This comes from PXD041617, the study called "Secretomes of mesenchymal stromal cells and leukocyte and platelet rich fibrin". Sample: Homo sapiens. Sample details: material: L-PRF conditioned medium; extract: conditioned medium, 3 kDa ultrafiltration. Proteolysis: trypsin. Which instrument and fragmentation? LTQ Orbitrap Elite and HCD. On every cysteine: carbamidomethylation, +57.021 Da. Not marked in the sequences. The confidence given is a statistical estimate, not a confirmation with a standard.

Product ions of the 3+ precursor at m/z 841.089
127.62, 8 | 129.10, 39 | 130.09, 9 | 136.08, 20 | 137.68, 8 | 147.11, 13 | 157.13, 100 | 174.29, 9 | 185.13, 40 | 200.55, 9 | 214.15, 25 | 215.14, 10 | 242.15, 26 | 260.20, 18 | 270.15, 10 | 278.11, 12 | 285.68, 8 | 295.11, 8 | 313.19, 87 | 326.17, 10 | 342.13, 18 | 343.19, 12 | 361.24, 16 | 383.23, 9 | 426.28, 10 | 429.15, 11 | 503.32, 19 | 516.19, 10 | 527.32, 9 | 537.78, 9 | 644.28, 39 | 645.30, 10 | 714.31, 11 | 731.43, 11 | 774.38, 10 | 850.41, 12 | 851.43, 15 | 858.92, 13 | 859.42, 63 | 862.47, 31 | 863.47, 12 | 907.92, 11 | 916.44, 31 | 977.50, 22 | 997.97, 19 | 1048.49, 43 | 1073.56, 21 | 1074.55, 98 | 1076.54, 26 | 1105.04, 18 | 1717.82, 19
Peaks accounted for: 147.11 -> y1+, 260.20 -> y2+, 361.24 -> y3+, 503.32 -> y5+, 731.43 -> y7+, 862.47 -> y8+, 977.50 -> y9+, 1074.55 -> y10+, 537.78 -> y10++, 1717.82 -> y16+, 859.42 -> y16++, 916.44 -> y17++, 997.97 -> y18++, 1048.49 -> y19++, 1105.04 -> y20++, 185.13 -> b2+, 313.19 -> b3+, 426.28 -> b4+, 527.32 -> b5+, 129.10 -> y1-H2O+, 130.09 -> y1-NH3+, 850.41 -> y16-H2O++, 907.92 -> y17-NH3++, 157.13 -> a2+, 214.15 -> internal IQ-CO, 215.14 -> internal LT, 242.15 -> internal IQ, 342.13 -> internal PDE, 516.19 -> internal PDESS, 136.08 -> Y immonium
Ranking:
* AIQLTYNPDESSKPN[+0.9840]MIDAATLK [near certain, 99%]
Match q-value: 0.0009
Source protein: Fibrinogen gamma chain (FGG, P02679)
Organism: Homo sapiens
Neutral mass: 2520.245 Da
Stretches of unproven order: A1-I2, P8-K13, I17-D18